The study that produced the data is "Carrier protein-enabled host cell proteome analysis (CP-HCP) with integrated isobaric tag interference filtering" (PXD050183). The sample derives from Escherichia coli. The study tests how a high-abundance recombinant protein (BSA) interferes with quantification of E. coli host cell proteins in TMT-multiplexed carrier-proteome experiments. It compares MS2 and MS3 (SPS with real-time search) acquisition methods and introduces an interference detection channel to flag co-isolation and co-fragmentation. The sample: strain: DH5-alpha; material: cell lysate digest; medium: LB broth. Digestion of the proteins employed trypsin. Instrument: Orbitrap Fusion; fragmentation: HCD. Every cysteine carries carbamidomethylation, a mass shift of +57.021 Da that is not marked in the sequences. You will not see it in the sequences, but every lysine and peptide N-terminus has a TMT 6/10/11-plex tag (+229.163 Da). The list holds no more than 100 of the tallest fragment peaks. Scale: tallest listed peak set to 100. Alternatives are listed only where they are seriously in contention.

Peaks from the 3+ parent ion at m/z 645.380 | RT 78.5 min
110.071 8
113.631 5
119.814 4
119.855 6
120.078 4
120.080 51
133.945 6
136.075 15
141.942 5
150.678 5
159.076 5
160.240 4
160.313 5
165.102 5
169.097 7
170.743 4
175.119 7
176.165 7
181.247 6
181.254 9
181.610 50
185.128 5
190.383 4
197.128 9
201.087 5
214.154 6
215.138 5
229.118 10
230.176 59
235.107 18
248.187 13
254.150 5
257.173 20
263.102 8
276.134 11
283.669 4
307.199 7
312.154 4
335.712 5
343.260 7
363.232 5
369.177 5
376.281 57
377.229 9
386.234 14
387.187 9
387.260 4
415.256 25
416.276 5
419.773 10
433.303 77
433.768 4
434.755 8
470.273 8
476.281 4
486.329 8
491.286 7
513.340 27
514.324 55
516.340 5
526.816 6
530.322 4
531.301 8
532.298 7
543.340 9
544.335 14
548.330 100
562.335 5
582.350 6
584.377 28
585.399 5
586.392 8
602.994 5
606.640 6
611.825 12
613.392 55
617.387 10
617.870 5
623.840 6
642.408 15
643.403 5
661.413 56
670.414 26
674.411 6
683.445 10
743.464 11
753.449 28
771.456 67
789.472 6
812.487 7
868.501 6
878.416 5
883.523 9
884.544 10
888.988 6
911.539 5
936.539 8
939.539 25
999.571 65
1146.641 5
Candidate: GQVVGTIDFQLNGK
Confidence: secure
Modifications: only the fixed ones
Matched intensity: 41%
Cleavages seen: 10 of 13
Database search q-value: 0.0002
Taxon: Escherichia coli
Matched peaks:
433.303	y2
771.456	b6
999.571	b8
376.281	y1
613.392	b4
514.324	b3
120.080	imm. F
753.449	b6-18
670.414	b5
415.256	b2
386.234	y5-17^2
743.464	a6
884.544	b7
387.187	int GTID
486.329	a3
582.350	y8^2
416.276	y2-17
585.399	a4
1146.641	b9
643.403	y4-17
530.322	y3-17
387.260	a2
Probable second peptide in the scan: LAEVEPALAEVAHK/3 at m/z 645.71, with y2 513.340, b3 543.340, y3 584.377, b4 642.408, y4 683.445, y5 812.487, b6 868.501, y6 883.523, b7 939.539